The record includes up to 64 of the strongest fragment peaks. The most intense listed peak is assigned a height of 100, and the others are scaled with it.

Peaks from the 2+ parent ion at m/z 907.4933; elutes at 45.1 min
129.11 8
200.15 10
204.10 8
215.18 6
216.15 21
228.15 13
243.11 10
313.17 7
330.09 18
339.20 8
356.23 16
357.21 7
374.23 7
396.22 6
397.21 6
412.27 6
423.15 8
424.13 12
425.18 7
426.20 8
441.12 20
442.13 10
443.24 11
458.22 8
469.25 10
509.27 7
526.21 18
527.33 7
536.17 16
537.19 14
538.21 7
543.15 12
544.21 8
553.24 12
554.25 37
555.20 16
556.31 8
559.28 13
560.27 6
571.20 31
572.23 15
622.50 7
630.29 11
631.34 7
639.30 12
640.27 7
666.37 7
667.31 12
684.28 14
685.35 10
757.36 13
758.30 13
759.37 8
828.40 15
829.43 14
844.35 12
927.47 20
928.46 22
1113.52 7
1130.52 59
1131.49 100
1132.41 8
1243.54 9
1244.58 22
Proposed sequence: GASQNIIPSSTGAAK[+57.0215]AVGK, probability 0.90
Modified residues: carbamidomethylation on K15; Molecular formula: C76H132N24O27; Error: +1.5 ppm; Matched intensity: 44%; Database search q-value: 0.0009; Measured neutral mass: 1812.972 Da; Residues the ladder does not order: G1-S3, Q4-N5, P8-T11, G12-A13, A16-V17, G18-K19
Peak annotations: 1130.52 y12, 554.25 b6-NH3, 571.20 b6, 928.46 y10-H2O, 216.15 b3, 441.12 b5-NH3, 555.20 b6-NH3 isotope, 356.23 y4-H2O, 572.23 b6 isotope, 684.28 b7, 758.30 y8, 559.28 y5, 553.24 b6-H2O, 543.15 a6, 667.31 b7-NH3, 630.29 y6, 1243.54 y13, 129.11 b2 or y1-H2O, 458.22 b5, 204.10 y2, 759.37 y8 isotope, 666.37 b7-H2O, 374.23 y4, 622.50 y13²⁺, 560.27 y5 isotope

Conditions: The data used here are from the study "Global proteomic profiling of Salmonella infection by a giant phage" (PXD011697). Source organism: Salmonella phage SPN3US. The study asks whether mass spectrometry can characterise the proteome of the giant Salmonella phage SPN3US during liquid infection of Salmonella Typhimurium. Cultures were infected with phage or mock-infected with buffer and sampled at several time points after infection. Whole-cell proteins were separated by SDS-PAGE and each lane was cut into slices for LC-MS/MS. Recorded for this sample: material: cells; medium: M9CA medium with glucose. The protease used was trypsin. Acquired on Orbitrap Fusion Lumos. MS2 resolution: low (0.5 m/z tolerance).